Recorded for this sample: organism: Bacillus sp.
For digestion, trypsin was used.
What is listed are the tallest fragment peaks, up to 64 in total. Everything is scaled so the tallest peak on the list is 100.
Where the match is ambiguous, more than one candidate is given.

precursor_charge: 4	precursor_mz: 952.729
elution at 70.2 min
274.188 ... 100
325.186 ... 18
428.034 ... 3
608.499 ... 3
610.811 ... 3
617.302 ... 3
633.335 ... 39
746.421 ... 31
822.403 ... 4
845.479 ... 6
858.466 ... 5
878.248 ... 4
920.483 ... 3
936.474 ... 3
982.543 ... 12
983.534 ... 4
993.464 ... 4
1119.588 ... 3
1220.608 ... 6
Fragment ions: 274.188 [y(2)+]; 325.186 [int QPV]; 633.335 [y(5)+]; 746.421 [y(6)+]; 845.479 [y(7)+]; 982.543 [y(8)+]; 1220.608 [y(20)-H2O++]
Top hit: KQPVQYFWWSRYDLQTEVLNEDHVLPFDVR
How sure: uncertain